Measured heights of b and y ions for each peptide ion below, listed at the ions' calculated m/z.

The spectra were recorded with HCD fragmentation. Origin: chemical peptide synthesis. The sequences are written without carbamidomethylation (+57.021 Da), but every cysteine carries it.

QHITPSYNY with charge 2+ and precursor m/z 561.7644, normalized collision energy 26
182.081[91.4] y(1)
266.125[14.9] b(2)
289.158[1.0] b(5)^2+
296.124[78.6] y(2)
332.674[4.5] b(6)^2+
379.209[30.9] b(3)
414.206[9.6] b(7)^2+
459.187[9.9] y(3)
471.227[22.8] b(8)^2+
480.257[77.8] b(4)
546.219[2.2] y(4)
577.309[2.8] b(5)
643.272[41.7] y(5)
664.341[76.0] b(6)
744.320[5.9] y(6)
827.405[100.0] b(7)
941.448[71.7] b(8)

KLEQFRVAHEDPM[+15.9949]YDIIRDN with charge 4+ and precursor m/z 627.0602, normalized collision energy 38
133.061[100.0] y(1)
242.186[17.8] b(2)
371.229[10.0] b(3)
404.189[9.7] y(3)
451.902[59.2] b(11)^3+
484.253[20.0] b(12)^3+
486.785[6.9] b(8)^2+
517.273[46.3] y(4)
555.314[26.0] b(9)^2+
576.771[14.0] y(9)^2+
619.836[20.7] b(10)^2+
630.357[54.7] y(5)
677.349[92.4] b(11)^2+
725.875[17.0] b(12)^2+
745.384[58.7] y(6)
908.447[49.8] y(7)

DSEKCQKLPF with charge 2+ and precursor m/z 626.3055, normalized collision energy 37
166.086[4.9] y(1)
203.066[4.2] b(2)
263.139[100.0] y(2)
332.109[1.8] b(3)
376.223[3.1] y(3)
438.698[0.5] b(7)^2+
460.204[2.6] b(4)
460.755[0.7] y(7)^2+
495.240[4.7] b(8)^2+
543.766[0.9] b(9)^2+
620.234[6.5] b(5)
748.293[6.0] b(6)
876.388[4.6] b(7)
989.472[8.7] b(8)

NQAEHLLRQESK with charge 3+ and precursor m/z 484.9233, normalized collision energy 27
147.113[2.1] y(1)
182.097[0.1] y(3)^2+
234.145[12.2] y(2)
243.109[13.1] b(2)
314.146[2.2] b(3)
324.177[0.4] y(5)^2+
363.187[0.3] y(3)
380.719[0.8] y(6)^2+
437.261[1.9] y(7)^2+
443.188[0.6] b(4)
481.762[0.6] b(8)^2+
491.246[0.7] y(4)
505.791[11.9] y(8)^2+
545.791[1.0] b(9)^2+
570.312[17.7] y(9)^2+
580.247[0.6] b(5)
605.831[100.0] y(10)^2+
610.313[9.0] b(10)^2+
647.347[1.1] y(5)
653.829[1.9] b(11)^2+
669.860[8.0] y(11)^2+
693.331[0.5] b(6)
760.431[2.0] y(6)
806.416[0.2] b(7)
873.515[1.5] y(7)
1010.574[0.4] y(8)

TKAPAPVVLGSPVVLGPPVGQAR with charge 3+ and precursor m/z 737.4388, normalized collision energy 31
175.119[9.4] y(1)
230.150[5.9] b(2)
235.142[1.4] b(5)^2+
246.156[1.4] y(2)
301.187[3.8] b(3)
314.182[8.0] y(6)^2+
362.709[70.9] y(7)^2+
391.219[5.8] y(8)^2+
431.236[6.3] y(4)
439.279[1.4] b(9)^2+
447.761[1.9] y(9)^2+
467.790[2.5] b(10)^2+
469.277[5.3] b(5)
530.305[4.6] y(5)
559.832[6.3] b(12)^2+
566.330[1.6] b(6)
595.356[6.7] y(12)^2+
609.366[10.9] b(13)^2+
627.357[30.2] y(6)
658.900[6.6] b(14)^2+
665.398[5.7] b(7)
667.383[1.5] y(14)^2+
715.443[1.8] b(15)^2+
724.410[84.4] y(7)
743.953[2.0] b(16)^2+
764.466[10.0] b(8)
781.432[100.0] y(8)
877.551[4.9] b(9)
894.516[34.7] y(9)
934.572[4.7] b(10)
993.584[12.2] y(10)
1021.604[10.1] b(11)
1092.652[3.0] y(11)
1189.705[6.5] y(12)
1217.725[6.5] b(13)
1316.794[5.3] b(14)
1429.878[2.1] b(15)
1486.899[3.5] b(16)

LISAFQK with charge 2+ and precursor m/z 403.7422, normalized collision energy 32
147.113[100.0] y(1)
227.175[14.1] b(2)
275.171[19.9] y(2)
422.240[20.6] y(3)
493.277[10.2] y(4)
580.309[85.3] y(5)
693.393[23.3] y(6)

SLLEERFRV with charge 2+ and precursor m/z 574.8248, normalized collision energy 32
118.086[4.8] y(1)
201.123[87.9] b(2)
274.187[4.9] y(2)
289.182[45.8] y(4)^2+
314.207[27.3] b(3)
353.703[100.0] y(5)^2+
418.225[6.5] y(6)^2+
421.256[17.8] y(3)
443.250[6.2] b(4)
474.767[12.8] y(7)^2+
516.285[65.0] b(8)^2+
531.309[12.5] y(8)^2+
572.293[12.0] b(5)
577.357[9.1] y(4)
728.394[20.1] b(6)
875.462[7.7] b(7)
948.526[7.9] y(7)

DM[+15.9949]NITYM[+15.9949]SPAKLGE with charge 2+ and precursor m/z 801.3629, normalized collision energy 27
148.060[7.5] y(1)
205.082[13.0] y(2)
263.070[65.7] b(2)
318.166[16.7] y(3)
377.113[84.3] b(3)
446.261[18.4] y(4)
490.197[46.8] b(4)
517.298[3.8] y(5)
591.244[16.5] b(5)
614.351[40.7] y(6)
642.784[4.1] b(11)^2+
670.332[3.7] y(12)^2+
699.326[6.9] b(12)^2+
701.383[35.5] y(7)
727.836[5.9] b(13)^2+
754.308[7.1] b(6)
848.418[30.6] y(8)
901.343[8.8] b(7)
988.375[9.4] b(8)
1011.482[39.1] y(9)
1112.529[100.0] y(10)
1156.465[5.3] b(10)
1225.613[10.6] y(11)
1339.656[11.2] y(12)

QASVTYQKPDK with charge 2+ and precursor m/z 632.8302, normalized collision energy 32
147.113[16.8] y(1)
200.103[39.5] b(2)
262.140[11.9] y(2)
287.135[9.6] b(3)
359.193[82.2] y(3)
440.232[21.7] y(7)^2+
487.287[35.3] y(4)
489.766[4.3] y(8)^2+
533.282[12.5] y(9)^2+
559.777[8.9] b(10)^2+
568.801[7.1] y(10)^2+
650.314[3.5] b(6)
778.409[49.1] y(6)
879.457[100.0] y(7)
978.525[22.1] y(8)
1065.557[65.7] y(9)
1118.548[3.5] b(10)
1136.595[9.5] y(10)

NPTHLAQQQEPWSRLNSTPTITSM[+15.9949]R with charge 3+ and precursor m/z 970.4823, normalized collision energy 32
175.119[29.0] y(1)
212.103[47.3] b(2)
313.151[14.2] b(3)
450.210[48.5] b(4)
563.294[52.4] b(5)
634.331[28.4] b(6)
821.419[26.9] y(7)
837.411[11.8] b(14)^2+
881.949[63.8] y(15)^2+
890.448[13.5] b(8)
922.466[14.5] y(8)
946.470[18.6] y(16)^2+
1010.499[22.6] y(17)^2+
1138.558[28.5] y(19)^2+
1147.549[27.6] b(10)
1174.077[100.0] y(20)^2+
1230.619[54.0] y(21)^2+
1299.148[34.4] y(22)^2+

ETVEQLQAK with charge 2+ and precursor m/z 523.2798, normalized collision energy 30
147.113[15.8] y(1)
218.150[31.8] y(2)
231.098[15.3] b(2)
346.208[24.7] y(3)
358.701[2.2] y(6)^2+
408.235[7.6] y(7)^2+
459.293[42.8] y(4)
587.267[1.8] b(5)
587.351[51.2] y(5)
716.394[100.0] y(6)
815.462[53.9] y(7)
916.510[1.9] y(8)